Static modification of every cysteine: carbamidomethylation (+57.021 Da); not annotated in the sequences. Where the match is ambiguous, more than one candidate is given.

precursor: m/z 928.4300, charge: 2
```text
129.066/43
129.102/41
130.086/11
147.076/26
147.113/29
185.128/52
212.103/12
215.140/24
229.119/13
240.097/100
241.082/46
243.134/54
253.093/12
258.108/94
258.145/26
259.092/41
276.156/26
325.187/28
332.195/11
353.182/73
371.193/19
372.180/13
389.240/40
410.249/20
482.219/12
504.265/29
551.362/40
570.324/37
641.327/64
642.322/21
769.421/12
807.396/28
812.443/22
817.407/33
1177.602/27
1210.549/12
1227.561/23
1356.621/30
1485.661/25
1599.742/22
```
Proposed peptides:
1. EQLEEEEEAKHN[+0.9840]LEK - 99%
Molecular formula: C77H122N20O33; Calculated monoisotopic mass: 1854.8483 Da; Backbone bonds with an ion: 9 of 14; From protein: Myosin-9 (MYH9, P35579); Stretches of unproven order: E1-Q2, E5-A9
Matched peaks: y1 +K (147.113); y2 +E (276.156); y3 +L (389.240); y4 +N[+0.9840] (504.265); y5 +H (641.327); y6 +K (769.421); y11 (1356.621); y12 +E (1485.661); b2 +EQ (258.108); b3 +L (371.193); y1-H2O (129.102); y1-NH3 (130.086); y2-H2O (258.145); y10-NH3 (1210.549); b2-H2O (240.097); b2-NH3 (241.082); b3-H2O (353.182); b4-H2O (482.219); LE-CO internal (215.140); N[+0.9840]L internal (229.119); LE internal (243.134); HN[+0.9840] internal (253.093); EE internal (259.092)

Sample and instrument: The sample under study is from Homo sapiens. Sample conditions: material: eutopic endometrial stromal cells; clinical group: control (no endometriosis); method: SILAC spike-in standard, Q Exactive LC-MS/MS. Proteins were cut into peptides with trypsin. Acquired with HCD fragmentation.